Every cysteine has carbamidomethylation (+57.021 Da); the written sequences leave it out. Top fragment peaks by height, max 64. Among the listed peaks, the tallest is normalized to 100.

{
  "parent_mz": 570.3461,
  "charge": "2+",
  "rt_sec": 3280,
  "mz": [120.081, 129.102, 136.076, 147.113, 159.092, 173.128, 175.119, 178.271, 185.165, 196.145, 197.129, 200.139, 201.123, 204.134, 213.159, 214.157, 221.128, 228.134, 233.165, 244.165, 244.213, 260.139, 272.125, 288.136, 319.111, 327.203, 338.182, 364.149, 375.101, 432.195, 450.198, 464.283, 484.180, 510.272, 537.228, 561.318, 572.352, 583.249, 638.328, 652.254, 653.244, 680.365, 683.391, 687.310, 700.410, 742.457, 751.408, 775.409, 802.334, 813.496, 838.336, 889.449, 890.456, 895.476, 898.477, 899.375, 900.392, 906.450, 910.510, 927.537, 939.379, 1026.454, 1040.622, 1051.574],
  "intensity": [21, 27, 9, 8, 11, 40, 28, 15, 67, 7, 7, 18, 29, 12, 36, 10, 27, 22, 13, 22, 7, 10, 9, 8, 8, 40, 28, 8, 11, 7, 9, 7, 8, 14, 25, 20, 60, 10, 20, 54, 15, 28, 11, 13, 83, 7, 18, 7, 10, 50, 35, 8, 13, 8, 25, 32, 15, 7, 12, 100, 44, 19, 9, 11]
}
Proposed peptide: VLNLQGNLIR
Match probability: 99%
Competing matches: n/a
Formula: C50H90N16O14 | Monoisotopic mass: 1138.6822 Da | Bonds covered: 6 of 9 | Protein: Leucine-rich repeat-containing protein 19 (Lrrc19, Q8BZT5) | Position in protein: 147-156 | Organism: Mus musculus | Residues the ladder does not order: G6-I9
What each peak is: y8 = 927.537; y6 = 700.410; a2 = 185.165; y5 = 572.352; y7 = 813.496; b3 = 327.203; b2 = 213.159; y1 = 175.119; y8-17 = 910.510; y9 = 1040.622

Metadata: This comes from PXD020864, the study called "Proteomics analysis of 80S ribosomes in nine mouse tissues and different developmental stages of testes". Sample from Mus musculus. The sample: material: kidney; time: adult; extract: 80S ribosome (monosome) proteins. Protease: trypsin. The instrument was Orbitrap Fusion Lumos, and the fragmentation method was HCD.